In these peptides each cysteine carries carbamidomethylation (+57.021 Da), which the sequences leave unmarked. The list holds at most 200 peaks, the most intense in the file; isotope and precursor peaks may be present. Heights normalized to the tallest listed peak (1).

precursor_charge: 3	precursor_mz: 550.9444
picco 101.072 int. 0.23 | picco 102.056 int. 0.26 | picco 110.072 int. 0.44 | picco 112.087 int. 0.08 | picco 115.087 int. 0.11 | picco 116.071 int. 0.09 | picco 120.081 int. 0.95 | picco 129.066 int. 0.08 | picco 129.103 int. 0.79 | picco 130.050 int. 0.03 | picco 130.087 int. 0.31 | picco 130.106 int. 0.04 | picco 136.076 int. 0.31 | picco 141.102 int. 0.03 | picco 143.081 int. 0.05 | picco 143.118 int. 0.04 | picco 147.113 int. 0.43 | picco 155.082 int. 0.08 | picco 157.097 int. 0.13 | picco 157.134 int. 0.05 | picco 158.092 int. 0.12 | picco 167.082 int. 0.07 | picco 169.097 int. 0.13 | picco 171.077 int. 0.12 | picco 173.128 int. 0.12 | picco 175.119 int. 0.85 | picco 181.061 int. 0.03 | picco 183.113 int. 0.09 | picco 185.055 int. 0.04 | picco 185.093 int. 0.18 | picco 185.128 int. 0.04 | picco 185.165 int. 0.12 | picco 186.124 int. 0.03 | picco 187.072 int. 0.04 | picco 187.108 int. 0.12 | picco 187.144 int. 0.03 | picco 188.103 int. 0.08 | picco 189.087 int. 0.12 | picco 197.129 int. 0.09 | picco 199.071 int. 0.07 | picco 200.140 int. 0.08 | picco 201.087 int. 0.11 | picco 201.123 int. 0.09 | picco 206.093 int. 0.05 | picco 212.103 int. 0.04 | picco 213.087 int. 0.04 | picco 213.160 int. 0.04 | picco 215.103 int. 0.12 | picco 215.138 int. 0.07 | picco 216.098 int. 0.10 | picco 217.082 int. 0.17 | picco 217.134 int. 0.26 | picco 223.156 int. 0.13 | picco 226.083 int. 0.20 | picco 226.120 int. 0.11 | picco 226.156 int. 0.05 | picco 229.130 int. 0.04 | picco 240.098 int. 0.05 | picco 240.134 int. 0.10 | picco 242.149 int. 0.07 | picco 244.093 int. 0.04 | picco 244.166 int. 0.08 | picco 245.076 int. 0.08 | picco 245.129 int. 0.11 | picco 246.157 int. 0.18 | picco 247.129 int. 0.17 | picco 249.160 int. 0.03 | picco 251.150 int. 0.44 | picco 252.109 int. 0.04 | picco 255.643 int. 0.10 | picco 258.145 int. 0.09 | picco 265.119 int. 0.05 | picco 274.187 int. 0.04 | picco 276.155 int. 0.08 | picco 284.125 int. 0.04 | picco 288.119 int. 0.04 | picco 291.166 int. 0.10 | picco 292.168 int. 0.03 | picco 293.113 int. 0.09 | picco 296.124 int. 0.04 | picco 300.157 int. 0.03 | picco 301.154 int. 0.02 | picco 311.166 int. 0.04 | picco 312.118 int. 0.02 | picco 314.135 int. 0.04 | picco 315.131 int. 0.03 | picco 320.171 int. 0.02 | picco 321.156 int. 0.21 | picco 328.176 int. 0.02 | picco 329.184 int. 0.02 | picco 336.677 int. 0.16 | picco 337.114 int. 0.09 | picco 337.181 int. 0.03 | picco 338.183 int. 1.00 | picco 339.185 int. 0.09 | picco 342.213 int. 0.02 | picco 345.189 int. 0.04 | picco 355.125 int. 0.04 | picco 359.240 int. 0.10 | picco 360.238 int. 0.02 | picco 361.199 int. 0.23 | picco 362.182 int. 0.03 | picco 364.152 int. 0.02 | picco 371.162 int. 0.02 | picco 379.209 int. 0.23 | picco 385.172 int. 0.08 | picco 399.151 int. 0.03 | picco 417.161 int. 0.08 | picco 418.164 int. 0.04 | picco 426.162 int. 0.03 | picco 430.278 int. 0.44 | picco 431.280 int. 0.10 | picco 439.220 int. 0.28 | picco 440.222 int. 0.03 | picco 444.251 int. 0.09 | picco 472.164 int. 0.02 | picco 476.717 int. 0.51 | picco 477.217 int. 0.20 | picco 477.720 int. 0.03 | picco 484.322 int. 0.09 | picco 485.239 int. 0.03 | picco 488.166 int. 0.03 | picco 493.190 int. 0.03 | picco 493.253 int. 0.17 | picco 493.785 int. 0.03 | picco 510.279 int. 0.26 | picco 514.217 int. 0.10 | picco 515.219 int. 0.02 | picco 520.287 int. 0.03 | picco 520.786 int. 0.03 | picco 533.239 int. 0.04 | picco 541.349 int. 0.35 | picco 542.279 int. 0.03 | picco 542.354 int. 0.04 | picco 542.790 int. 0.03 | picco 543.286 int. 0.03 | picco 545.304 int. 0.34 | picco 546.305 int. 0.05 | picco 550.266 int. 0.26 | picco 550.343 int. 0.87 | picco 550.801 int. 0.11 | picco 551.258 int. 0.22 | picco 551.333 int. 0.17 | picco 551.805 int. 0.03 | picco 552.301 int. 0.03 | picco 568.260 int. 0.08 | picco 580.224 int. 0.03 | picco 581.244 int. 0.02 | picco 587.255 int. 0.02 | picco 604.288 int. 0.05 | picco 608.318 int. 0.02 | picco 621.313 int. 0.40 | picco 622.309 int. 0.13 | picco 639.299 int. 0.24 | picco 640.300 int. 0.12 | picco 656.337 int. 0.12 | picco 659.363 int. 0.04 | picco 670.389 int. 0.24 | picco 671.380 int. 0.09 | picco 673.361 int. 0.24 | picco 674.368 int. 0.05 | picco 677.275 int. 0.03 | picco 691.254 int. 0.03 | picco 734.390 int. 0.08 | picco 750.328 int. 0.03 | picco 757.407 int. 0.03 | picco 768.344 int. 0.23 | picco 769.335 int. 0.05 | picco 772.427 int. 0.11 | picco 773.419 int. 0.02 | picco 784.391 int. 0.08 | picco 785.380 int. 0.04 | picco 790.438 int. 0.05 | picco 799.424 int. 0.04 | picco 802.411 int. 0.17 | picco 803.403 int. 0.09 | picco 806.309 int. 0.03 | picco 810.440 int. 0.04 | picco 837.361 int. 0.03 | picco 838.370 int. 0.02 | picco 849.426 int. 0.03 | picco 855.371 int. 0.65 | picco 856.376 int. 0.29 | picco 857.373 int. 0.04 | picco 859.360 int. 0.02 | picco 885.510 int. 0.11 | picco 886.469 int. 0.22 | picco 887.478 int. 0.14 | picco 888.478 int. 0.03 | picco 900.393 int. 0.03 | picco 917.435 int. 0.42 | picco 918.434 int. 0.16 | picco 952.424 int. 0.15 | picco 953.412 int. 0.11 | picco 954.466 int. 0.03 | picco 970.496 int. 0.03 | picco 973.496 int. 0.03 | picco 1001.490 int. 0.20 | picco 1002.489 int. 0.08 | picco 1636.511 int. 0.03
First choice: HLQNQIDEQDAIAR, probability 99%
Modified residues: none | Elemental formula: C68H111N23O25 | Calculated mass: 1649.8121 Da | Precursor mass error: -0.5 ppm | Share of listed intensity explained: 27% | Bonds covered: 12 of 13 | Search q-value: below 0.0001 | Protein: Vacuolar-sorting protein snf7 (vsp-3, Q871Y8) | Species: Neurospora crassa | Observed mass: 1649.811 Da | Stretches of unproven order: H1-L2
What each peak is:
  101.072 immonium Q
  102.056 immonium E
  110.072 immonium H
  112.087 immonium R-NH3
  158.092 y1-NH3
  175.119 y1
  223.156 a2
  229.130 y2-NH3
  246.157 y2
  247.129 b4^2+
  251.150 b2
  300.157 DAI internal
  315.131 QDA internal
  328.176 y6-H2O^2+
  342.213 y3-NH3
  359.240 y3
  361.199 b3-H2O
  362.182 b3-NH3
  379.209 b3
  430.278 y4
  431.280 y4 M+1
  488.166 DEQD internal
  493.253 b4
  545.304 y5
  546.305 y5 M+1
  604.288 b5-NH3
  621.313 b5
  656.337 y6-NH3
  673.361 y6
  674.368 y6 M+1
  734.390 b6
  784.391 y7-H2O
  785.380 y7-NH3
  802.411 y7
  849.426 b7
  900.393 y8-NH3
  917.435 y8
  918.434 y8 M+1

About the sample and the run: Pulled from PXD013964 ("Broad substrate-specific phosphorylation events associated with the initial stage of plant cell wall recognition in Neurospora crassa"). The material is from Neurospora crassa. Experimental condition: strain: FGSC 2489; genotype: wild type; medium: Vogel's salts, pre-grown on 2% sucrose; treatment: D-galacturonic acid + L-rhamnose; dose: 1 mM each; time: 2 minute. The digestion used trypsin. These spectra were measured on Q Exactive.